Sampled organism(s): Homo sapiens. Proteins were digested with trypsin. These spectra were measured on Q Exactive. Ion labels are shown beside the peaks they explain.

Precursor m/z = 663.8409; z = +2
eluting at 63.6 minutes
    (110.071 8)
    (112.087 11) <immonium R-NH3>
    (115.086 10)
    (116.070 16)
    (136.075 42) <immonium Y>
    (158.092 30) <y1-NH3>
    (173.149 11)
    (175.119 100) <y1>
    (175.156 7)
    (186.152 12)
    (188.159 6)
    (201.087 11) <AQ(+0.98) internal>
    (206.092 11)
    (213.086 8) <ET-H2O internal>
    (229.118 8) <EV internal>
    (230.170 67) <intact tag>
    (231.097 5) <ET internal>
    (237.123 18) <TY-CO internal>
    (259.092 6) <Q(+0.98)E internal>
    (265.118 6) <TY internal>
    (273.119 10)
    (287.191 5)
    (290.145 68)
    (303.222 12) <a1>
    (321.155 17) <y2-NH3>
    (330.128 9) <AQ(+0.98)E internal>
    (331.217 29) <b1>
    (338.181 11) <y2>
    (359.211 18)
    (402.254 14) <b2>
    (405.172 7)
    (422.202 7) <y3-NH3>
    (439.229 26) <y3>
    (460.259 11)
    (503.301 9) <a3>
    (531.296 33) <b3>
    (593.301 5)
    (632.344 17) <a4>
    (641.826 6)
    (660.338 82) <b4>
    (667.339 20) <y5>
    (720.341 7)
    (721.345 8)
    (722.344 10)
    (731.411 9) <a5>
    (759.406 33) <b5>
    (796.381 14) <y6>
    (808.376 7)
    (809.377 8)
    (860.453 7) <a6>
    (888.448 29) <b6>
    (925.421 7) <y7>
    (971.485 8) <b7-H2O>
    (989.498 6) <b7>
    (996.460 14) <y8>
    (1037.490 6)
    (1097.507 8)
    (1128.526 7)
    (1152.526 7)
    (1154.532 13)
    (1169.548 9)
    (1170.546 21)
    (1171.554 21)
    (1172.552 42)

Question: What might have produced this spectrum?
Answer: (+229.16)-TAQ(+0.98)EVETYR
ID confidence: 99%
Alternative assignments: none

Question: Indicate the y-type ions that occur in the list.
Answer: y1, y2, y3, y5, y6, y7 and y8.

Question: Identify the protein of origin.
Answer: Probable ATP-dependent RNA helicase DDX5 (DDX5, P17844), residues 69 to 77.

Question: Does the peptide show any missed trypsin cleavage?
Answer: No missed cleavages.